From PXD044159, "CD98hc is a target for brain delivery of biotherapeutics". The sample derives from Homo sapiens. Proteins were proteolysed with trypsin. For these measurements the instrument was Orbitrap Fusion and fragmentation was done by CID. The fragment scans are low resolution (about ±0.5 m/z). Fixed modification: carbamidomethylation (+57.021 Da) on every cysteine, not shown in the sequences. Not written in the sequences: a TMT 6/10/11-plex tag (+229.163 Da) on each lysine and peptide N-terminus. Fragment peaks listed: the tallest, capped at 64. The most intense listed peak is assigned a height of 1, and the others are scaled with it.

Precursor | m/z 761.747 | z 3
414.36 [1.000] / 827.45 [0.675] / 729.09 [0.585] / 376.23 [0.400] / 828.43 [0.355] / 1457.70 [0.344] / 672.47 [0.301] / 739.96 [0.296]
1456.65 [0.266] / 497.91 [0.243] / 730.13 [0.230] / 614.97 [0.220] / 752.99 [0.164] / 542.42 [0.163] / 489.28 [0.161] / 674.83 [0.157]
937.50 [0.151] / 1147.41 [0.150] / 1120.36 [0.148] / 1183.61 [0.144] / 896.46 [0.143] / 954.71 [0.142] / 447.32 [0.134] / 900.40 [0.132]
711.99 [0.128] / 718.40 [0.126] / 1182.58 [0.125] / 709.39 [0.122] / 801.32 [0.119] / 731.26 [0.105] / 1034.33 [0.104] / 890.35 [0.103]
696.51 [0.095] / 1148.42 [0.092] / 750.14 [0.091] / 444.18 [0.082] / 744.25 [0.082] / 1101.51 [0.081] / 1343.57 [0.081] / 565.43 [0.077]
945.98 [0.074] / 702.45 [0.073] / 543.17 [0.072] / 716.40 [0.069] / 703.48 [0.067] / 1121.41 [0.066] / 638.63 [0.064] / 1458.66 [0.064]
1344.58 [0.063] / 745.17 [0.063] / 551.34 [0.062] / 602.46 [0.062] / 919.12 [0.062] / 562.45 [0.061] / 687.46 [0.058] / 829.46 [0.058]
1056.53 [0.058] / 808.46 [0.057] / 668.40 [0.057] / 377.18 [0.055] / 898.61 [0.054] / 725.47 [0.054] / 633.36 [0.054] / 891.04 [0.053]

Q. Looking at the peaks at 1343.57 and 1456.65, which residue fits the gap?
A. Peak-to-peak difference 113.08; matches leucine or isoleucine (L/I), residue mass 113.08.

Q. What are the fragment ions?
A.
| m/z | ion |
|---|---|
| 376.23 | y1 |
| 447.32 | y2 |
| 633.36 | y3 |
| 827.45 | y5 |
| 414.36 | y5++ |
| 702.45 | b4 |
| 801.32 | b5 |
| 900.40 | b6 |
| 565.43 | b8++ |
| 614.97 | b9++ |
| 1343.57 | b10 |
| 672.47 | b10++ |
| 1456.65 | b11 |
| 729.09 | b11++ |
| 919.12 | b14++ |
| 954.71 | b15++ |
| 896.46 | y14-H2O++ |
| 377.18 | y1 iso1 |
| 828.43 | y5 iso1 |
| 1344.58 | b10 iso1 |

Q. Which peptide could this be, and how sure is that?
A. EDEVVVNDVDLPPWAK
Confidence: 99%

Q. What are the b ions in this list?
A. b4, b5, b6, b8, b9, b10, b11, b14 and b15.

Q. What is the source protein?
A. Neurobeachin (NBEA, Q8NFP9), residues 2457 to 2472.